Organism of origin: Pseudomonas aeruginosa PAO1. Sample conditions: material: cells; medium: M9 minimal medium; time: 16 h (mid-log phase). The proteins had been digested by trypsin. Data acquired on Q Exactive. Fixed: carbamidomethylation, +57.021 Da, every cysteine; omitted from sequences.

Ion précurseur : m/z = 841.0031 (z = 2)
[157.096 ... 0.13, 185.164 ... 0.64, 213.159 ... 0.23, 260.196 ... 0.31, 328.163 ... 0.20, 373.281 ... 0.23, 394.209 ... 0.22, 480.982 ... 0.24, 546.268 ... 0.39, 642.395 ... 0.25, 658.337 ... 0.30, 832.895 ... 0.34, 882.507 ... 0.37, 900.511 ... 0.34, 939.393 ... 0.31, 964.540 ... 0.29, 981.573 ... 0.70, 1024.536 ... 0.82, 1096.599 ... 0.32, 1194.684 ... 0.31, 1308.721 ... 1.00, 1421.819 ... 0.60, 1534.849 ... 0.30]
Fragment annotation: 260.20 = y2, 373.28 = y3, 213.16 = b2, 882.51 = b8, 981.57 = b9, 1194.68 = b12, 1308.72 = b13, 1421.82 = b14, 964.54 = b9-NH3, 185.16 = a2, 157.10 = int VG, 328.16 = int GGVN
Leading candidate: VLADDRLVVGGVNLIK 90%
Modified residues: none | Calculated monoisotopic mass: 1679.9934 Da | Precursor mass error: -1.0 ppm | Backbone bonds with an ion: 6 of 15 | Protein: Large ribosomal subunit protein uL24 (rplX, Q9HWE6) | Precursor neutral mass: 1679.992 Da | Order not shown by the fragments: V1-L2, A3-V8, G10-V12, I15-K16